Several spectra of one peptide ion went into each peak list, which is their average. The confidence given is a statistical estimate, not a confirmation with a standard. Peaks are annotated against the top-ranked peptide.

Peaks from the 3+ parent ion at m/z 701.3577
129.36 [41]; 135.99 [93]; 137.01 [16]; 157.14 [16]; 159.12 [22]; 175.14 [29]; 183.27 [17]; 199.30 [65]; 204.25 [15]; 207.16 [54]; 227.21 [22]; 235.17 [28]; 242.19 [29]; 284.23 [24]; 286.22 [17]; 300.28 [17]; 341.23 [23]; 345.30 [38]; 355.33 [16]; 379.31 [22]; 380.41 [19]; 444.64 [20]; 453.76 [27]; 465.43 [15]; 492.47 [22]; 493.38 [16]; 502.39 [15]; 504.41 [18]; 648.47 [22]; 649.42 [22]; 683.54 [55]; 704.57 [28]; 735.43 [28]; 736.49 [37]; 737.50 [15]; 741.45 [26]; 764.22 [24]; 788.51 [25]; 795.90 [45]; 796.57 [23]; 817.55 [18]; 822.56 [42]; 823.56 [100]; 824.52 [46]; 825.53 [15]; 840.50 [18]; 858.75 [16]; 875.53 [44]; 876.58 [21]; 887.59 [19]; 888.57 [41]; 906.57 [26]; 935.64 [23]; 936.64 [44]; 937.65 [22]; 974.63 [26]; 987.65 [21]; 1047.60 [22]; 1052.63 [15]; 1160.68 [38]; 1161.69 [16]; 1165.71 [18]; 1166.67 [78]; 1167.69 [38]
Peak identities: 135.99 is imm Y | 199.30 is a2 | 204.25 is y2 | 227.21 is b2 | 284.23 is b3 | 341.23 is y3 | 504.41 is y4 | 795.90 is y15(2+) | 817.55 is y7 | 888.57 is y8
ID: IIGVEPSDANAM[Oxidation]ALSLYHGK
Conf.: highly likely
Modifications: oxidation on M12 | Calculated mass: 2101.0514 Da | Share of listed intensity explained: 19% | Bond coverage: 8 of 19 | Residues the ladder does not order: V4-E5, P6-M12, L14-L16, G19-K20

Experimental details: The sample was sourced from Zea mays. Frag. method: HCD. Fragment masses are of low resolution, good to about 0.5 m/z.